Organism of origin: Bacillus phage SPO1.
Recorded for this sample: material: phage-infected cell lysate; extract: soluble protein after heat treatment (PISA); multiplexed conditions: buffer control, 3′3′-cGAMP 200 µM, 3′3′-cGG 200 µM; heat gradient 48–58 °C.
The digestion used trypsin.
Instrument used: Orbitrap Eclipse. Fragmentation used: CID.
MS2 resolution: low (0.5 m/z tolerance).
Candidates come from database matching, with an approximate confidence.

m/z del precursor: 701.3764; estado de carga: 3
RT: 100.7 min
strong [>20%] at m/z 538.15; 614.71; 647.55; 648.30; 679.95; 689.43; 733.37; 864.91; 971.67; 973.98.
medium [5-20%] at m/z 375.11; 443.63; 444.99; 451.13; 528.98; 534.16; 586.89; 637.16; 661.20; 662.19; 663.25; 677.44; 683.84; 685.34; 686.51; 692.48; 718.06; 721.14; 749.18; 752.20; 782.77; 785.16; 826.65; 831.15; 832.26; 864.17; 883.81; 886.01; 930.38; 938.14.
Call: (+304.21)-NDYQLFQHDVSK(+304.21) - 85%
Mods: a TMTpro tag on the N-terminus and a TMTpro tag on K12 | Formula: C82[13C]14H146N20[15N]4O28 | Calculated monoisotopic mass: 2101.1089 Da | Matched intensity: 19% | Precursor neutral mass: 2101.107 Da | Order not shown by the fragments: N1-H8
Annotation: 451.13 [y1]; 534.16 [b2 or b6-H2O²⁺]; 538.15 [y2]; 637.16 [y3]; 733.37 [b9²⁺]; 752.20 [y4]; 782.77 [b10²⁺]